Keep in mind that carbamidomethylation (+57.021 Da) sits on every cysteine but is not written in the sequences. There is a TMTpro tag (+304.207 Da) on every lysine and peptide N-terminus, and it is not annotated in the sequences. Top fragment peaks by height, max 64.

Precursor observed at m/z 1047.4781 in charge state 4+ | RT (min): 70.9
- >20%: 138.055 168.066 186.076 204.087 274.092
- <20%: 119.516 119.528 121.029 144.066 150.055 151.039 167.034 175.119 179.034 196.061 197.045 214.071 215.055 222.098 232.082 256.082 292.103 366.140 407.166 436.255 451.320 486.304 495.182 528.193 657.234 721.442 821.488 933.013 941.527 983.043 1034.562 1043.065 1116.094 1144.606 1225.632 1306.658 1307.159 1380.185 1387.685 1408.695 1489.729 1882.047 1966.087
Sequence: MIEN(HexNAc6Hex4Fuc1NeuAc1)GSLSFLPTLR via the M+1 peak [0.90]
PTMs: an N-glycan of composition HexNAc6Hex4Fuc1NeuAc1 on N4 | Calculated mass: 4184.8763 Da | Explained intensity: 85% | Backbone bonds with an ion: 3 of 13 | Protein: Biglycan (BGN, P21810) | Measured neutral mass: 4185.883 Da (M+1 peak)
Peaks accounted for: y1 = 175.12; y4 = 486.30; b1 = 436.26; ox HexNAc fragment = 138.06; ox HexNAc fragment = 144.07; ox HexNAc-2H2O = 168.07; ox HexNAc-H2O = 186.08; ox HexNAc = 204.09; ox NeuAc-H2O = 274.09; ox NeuAc = 292.10; ox HexHexNAc = 366.14; ox Hex2HexNAc = 528.19; ox HexHexNAcNeuAc = 657.23; Y0 2+ = 941.53; Y1 2+ = 1043.07; Y1+Fuc 2+ = 1116.09; Y2 2+ = 1144.61; Y3 2+ = 1225.63; Y4 2+ = 1306.66; Y5 2+ = 1387.69; Y0 = 1882.05; Y4 2+ 13C = 1307.16

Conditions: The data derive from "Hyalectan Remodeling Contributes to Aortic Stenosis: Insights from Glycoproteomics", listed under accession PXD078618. The sample is from Homo sapiens. Conditions of this sample: material: aortic valve leaflet; extract: guanidine HCl extract, glycopeptide enriched (HILIC-Z); multiplexed groups: control valve, noncalcified and calcified regions of diseased valve, pooled reference. The sample was digested using trypsin. MS2 spectra: HCD, acquired on Orbitrap Ascend.